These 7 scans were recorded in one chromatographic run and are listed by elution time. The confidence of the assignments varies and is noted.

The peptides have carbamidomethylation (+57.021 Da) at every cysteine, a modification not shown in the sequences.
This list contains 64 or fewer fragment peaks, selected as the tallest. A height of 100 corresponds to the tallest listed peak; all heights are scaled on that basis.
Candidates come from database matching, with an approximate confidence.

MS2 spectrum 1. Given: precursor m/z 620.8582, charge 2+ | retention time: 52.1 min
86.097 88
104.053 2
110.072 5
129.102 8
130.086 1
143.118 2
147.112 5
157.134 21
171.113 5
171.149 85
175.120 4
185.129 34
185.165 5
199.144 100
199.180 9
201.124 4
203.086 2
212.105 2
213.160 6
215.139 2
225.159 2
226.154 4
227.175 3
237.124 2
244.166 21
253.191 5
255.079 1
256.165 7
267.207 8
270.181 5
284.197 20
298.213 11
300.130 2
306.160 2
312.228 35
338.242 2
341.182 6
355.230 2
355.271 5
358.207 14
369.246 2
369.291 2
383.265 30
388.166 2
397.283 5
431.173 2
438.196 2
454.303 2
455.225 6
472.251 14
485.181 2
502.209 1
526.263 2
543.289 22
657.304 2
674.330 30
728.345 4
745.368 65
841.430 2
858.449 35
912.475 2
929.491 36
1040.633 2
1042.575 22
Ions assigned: 147.112 (y1), 244.166 (y2), 358.207 (y3), 472.251 (y4), 543.289 (y5), 674.330 (y6), 745.368 (y7), 858.449 (y8), 929.491 (y9), 1042.575 (y10), 199.144 (b2), 312.228 (b3), 383.265 (b4), 129.102 (y1-H2O), 130.086 (y1-NH3), 226.154 (y2-H2O), 341.182 (y3-NH3), 455.225 (y4-NH3), 526.263 (y5-NH3), 657.304 (y6-NH3), 728.345 (y7-NH3), 841.430 (y8-NH3), 171.149 (a2), 355.271 (a4), 157.134 (internal-IA-CO), 185.129 (internal-IA), 185.165 (internal-VI-CO), 203.086 (internal-AM), 212.105 (internal-NP), 213.160 (internal-VI), 256.165 (internal-AIA), 284.197 (internal-VIA), 298.213 (internal-IAI), 300.130 (internal-ANN), 388.166 (internal-AMAN), 397.283 (internal-VIAI), 431.173 (internal-MANN), 86.097 (imm. L/I), 104.053 (imm. M)
Best candidate: VVIAIAMANNPK [near certain, 99%]
Molecular formula: C55H97N15O15S | Error: +0.7 ppm | Share of listed intensity explained: 91% | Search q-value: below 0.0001 | Order not fixed by the main ion series: none

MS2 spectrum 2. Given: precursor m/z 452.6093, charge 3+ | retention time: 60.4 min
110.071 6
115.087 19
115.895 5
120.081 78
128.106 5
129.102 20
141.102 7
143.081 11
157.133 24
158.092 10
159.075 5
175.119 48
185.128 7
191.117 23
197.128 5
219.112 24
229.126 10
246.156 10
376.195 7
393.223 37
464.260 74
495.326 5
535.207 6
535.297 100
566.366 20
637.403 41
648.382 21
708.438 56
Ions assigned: 175.119 (y1), 246.156 (y2), 393.223 (y3), 464.260 (y4), 535.297 (y5), 648.382 (y6), 495.326 (b5), 566.366 (b6), 637.403 (b7), 708.438 (b8), 158.092 (y1-NH3), 229.126 (y2-NH3), 376.195 (y3-NH3), 115.087 (internal-AA-CO), 143.081 (internal-AA), 157.133 (internal-AL-CO), 185.128 (internal-AL), 191.117 (internal-AF-CO), 197.128 (internal-PV), 219.112 (internal-AF), 120.081 (imm. F)
Best candidate: KPVVAAAALAAFAR [near certain, 99%]
Molecular formula: C63H106N18O15 | Error: -1.8 ppm | Share of listed intensity explained: 92% | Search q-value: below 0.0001 | Order not fixed by the main ion series: K1-A5

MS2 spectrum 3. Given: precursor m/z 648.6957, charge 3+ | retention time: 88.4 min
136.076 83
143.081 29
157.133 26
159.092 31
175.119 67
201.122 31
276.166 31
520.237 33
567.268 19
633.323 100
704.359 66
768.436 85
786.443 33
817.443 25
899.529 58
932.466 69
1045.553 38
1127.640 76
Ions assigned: 175.119 (y1), 276.166 (y2), 520.237 (y4), 633.323 (y5), 704.359 (y6), 817.443 (y7), 932.466 (y8), 1045.553 (y9), 786.443 (b8), 899.529 (b9), 1127.640 (b11), 768.436 (b8-H2O)
Best candidate: RTLVAGSTILDLALDETR [near certain, 99%]
Molecular formula: C83H146N24O29 | Error: -1.8 ppm | Share of listed intensity explained: 76% | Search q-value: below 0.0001 | Order not fixed by the main ion series: R1-T8, D15-E16

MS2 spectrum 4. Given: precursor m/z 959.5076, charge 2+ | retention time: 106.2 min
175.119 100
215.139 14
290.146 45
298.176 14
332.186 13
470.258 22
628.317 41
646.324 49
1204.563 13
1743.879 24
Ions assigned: 175.119 (y1), 290.146 (y2), 646.324 (y5), 1204.563 (y11), 1743.879 (b17), 628.317 (y5-H2O), 298.176 (b3-H2O), 470.258 (b5-H2O), 215.139 (internal-TI)
Best candidate: TTITALLGMALADAREDR [toss-up, 60%]; something else [toss-up, 40%]

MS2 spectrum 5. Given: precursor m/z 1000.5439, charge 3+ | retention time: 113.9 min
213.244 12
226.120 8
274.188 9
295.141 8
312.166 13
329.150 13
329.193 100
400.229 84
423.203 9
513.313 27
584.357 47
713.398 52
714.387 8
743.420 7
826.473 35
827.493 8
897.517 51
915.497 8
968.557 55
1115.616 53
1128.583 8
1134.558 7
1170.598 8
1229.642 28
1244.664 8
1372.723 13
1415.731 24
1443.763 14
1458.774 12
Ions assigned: 329.193 (y3), 400.229 (y4), 513.313 (y5), 584.357 (y6), 713.398 (y7), 826.473 (y8), 897.517 (y9), 968.557 (y10), 1115.616 (y11), 1372.723 (y13), 1443.763 (y14), 1134.558 (b12), 312.166 (y3-NH3), 226.120 (internal-APG)
Best candidate: LGSGGVMLPNHAPLIVAEQFAALEAIAPGR [very likely, 90%]
Molecular formula: C135H219N37O38S | Error: +1.2 ppm | Share of listed intensity explained: 77% | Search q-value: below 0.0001 | Order not fixed by the main ion series: L1-A12, P13-V16, E18-Q19, P28-R30

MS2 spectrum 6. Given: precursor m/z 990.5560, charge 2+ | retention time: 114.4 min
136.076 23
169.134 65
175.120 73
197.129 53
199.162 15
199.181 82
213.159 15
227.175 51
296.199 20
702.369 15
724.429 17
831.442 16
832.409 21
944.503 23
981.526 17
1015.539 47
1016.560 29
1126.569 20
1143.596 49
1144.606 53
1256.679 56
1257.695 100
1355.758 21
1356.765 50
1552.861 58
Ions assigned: 175.120 (y1), 702.369 (y6), 944.503 (y8), 1015.539 (y9), 1143.596 (y10), 1256.679 (y11), 1355.758 (y12), 227.175 (b2), 724.429 (b7), 1126.569 (y10-NH3), 296.199 (b3-H2O), 199.181 (a2), 169.134 (internal-PV-CO), 197.129 (internal-PV), 213.159 (internal-VL), 1144.606 (y10 13C)
Best candidate: LLSDPVVLQAIEDEALVR [very likely, 90%]
Molecular formula: C88H150N22O29 | Error: +1.8 ppm | Share of listed intensity explained: 67% | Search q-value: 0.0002 | Order not fixed by the main ion series: S3-V6, I11-E12, D13-V17

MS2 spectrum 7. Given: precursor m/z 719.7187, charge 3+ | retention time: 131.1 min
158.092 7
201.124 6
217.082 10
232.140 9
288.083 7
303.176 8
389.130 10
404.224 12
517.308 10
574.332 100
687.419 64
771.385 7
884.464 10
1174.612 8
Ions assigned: 232.140 (y2), 303.176 (y3), 404.224 (y4), 517.308 (y5), 574.332 (y6), 687.419 (y7), 1174.612 (y12), 771.385 (b8), 884.464 (b9), 158.092 (y1-NH3), 201.124 (internal-LS), 217.082 (internal-SE), 288.083 (internal-DGD), 389.130 (internal-TDGD)
Best candidate: AAADLLSEIVTDGDVLGLTAGR [very likely, 90%]
Molecular formula: C92H157N25O34 | Error: +0.8 ppm | Share of listed intensity explained: 100% | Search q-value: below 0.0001 | Order not fixed by the main ion series: A1-E8, T11-V15, G21-R22

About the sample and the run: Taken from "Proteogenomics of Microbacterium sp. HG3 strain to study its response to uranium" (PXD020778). The biological source of the sample is Microbacterium sp. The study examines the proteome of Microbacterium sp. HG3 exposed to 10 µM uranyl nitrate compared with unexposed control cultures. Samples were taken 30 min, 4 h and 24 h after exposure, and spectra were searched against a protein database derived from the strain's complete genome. Proteins were subjected to digestion with trypsin. The mass spectrometer used for acquisition was Q Exactive HF.